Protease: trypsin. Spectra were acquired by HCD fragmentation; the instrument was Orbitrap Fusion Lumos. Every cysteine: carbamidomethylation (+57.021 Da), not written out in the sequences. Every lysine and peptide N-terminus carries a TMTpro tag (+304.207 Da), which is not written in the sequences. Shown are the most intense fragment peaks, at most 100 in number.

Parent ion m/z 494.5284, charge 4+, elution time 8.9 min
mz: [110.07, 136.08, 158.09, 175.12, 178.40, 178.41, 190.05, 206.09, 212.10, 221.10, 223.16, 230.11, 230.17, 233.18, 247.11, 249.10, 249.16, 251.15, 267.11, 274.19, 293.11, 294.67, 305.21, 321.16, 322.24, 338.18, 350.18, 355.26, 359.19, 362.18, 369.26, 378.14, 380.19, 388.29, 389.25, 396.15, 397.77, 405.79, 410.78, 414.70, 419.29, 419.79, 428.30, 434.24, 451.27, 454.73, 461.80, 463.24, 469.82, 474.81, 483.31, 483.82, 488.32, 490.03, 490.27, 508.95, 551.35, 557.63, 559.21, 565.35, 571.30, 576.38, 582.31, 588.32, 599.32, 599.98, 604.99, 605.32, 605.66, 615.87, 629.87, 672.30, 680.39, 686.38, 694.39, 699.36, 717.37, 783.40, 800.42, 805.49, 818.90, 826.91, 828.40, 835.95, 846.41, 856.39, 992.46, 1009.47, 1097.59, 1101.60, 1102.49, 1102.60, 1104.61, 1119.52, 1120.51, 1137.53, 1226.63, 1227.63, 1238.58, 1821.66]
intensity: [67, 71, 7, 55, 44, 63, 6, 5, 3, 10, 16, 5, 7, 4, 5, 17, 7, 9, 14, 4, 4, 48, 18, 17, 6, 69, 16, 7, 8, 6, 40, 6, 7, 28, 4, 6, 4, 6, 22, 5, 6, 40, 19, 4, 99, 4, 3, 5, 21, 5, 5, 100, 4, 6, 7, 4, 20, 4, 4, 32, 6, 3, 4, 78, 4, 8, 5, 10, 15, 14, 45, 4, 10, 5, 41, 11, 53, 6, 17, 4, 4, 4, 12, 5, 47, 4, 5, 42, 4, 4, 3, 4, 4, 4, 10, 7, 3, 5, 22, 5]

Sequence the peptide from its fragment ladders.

Precursor m/z 494.5284, charge 4+, neutral mass 1974.084 Da.

Here is the y series, read from the C-terminus and starting from water plus a proton (19.018):
y1 175.12: +156.10 = R
y2 338.18: +163.06 = Y
y3 451.27: +113.09 = L/I
y4 588.32: +137.05 = H
y5 717.37: +129.05 = E
y6 846.41: +129.04 = E
y7 1009.47: +163.06 = Y
y8 1137.53: +128.06 = Q
y9 1238.58: +101.05 = T
Step from the final y ion to the whole peptide (MH+): 736.51 = K(+304.21) with the terminal +304.21

The peptide in the match is KTQYEEHIYR, at 1974.082 Da by calculation. Caveat: nothing in these steps tells L from I.

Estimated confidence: 0.99
Identified fragments: 110.07 H immonium, 136.08 Y immonium, 158.09 y(1)-17, 175.12 y(1), 212.10 internal TQ-18, 223.16 internal HI-28, 230.11 internal TQ, 249.10 internal EH-18, 251.15 internal HI, 267.11 internal EH, 293.11 internal YE, 294.67 y(4)^2+, 305.21 intact tag, 321.16 y(2)-17, 338.18 y(2), 350.18 y(5)-18^2+, 359.19 y(5)^2+, 362.18 internal EHI-18, 369.26 b(1)^2+, 378.14 internal EEH-18, 380.19 internal EHI, 396.15 internal EEH, 410.78 b(2)-18^2+, 414.70 y(6)-18^2+, 419.79 b(2)^2+, 434.24 y(3)-17, 451.27 y(3), 474.81 b(3)-18^2+, 483.82 b(3)^2+, 490.03 parent-18^4+, 490.27 parent-17^4+, 508.95 b(7)^3+, 559.21 internal YEEH, 565.35 b(4)^2+, 571.30 y(4)-17, 588.32 y(4), 629.87 b(5)^2+, 694.39 b(6)^2+, 699.36 y(5)-18, 717.37 y(5), 828.40 y(6)-18, 846.41 y(6), 1009.47 y(7), 1119.52 y(8)-18, 1120.51 y(8)-17, 1137.53 y(8), 1238.58 y(9)